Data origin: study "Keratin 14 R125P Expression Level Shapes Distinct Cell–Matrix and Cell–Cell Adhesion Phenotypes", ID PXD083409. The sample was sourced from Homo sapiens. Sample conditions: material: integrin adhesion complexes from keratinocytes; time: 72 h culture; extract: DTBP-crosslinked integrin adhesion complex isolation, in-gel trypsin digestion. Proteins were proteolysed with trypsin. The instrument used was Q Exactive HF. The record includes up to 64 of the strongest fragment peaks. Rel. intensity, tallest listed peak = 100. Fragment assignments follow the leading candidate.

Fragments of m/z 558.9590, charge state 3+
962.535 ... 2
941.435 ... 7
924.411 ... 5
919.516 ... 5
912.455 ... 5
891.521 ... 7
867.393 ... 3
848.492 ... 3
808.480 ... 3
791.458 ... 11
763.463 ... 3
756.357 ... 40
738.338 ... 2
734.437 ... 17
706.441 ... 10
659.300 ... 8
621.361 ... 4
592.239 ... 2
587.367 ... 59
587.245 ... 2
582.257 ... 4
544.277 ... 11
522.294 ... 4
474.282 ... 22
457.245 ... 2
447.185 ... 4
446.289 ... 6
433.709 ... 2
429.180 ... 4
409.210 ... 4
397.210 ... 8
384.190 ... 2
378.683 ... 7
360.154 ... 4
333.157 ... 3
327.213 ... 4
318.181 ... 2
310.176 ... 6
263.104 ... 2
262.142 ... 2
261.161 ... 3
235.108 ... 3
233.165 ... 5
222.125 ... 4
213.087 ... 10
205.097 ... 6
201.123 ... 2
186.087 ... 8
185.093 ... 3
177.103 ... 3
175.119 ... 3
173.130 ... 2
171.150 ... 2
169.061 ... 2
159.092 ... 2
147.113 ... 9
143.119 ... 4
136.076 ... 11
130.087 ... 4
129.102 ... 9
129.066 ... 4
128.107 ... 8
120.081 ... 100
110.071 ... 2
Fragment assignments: y1 +K at 147.11 | y2 +Y at 310.18 | y3 +S at 397.21 | y4 +F at 544.28 | y5 +D at 659.30 | y6 +P at 756.36 | y6^2 at 378.68 | y8 +GQ at 941.44 | b3 +RGL at 327.21 | b4 +F at 474.28 | b5 +L at 587.37 | b6 +F at 734.44 | b7 +G at 791.46 | b8 +Q at 919.52 | y1-H2O at 129.10 | y1-NH3 at 130.09 | y7-NH3 at 867.39 | y7-H2O^2 at 433.71 | y8-NH3 at 924.41 | a4 at 446.29 | a6 at 706.44 | a7 at 763.46 | a8 at 891.52 | int. FG-CO at 177.10 | int. PD-CO at 185.09 | int. GQ at 186.09 | int. FG at 205.10 | int. PD at 213.09 | int. LF-CO at 233.17 | int. FS at 235.11 | int. LF at 261.16 | int. DF at 263.10 | int. GLF at 318.18 | int. FGQ at 333.16 | int. PDF at 360.15 | int. PDFS at 447.19 | imm. F at 120.08 | imm. Y at 136.08
Possible peptides:
1. RGLFLFGQPDFSYK (prob. 0.99)
Mass error: -0.8 ppm
Bonds covered: 11 of 13
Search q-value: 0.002
Protein: Secreted frizzled-related protein 2 (SFRP2, Q96HF1)
Precursor neutral mass: 1673.855 Da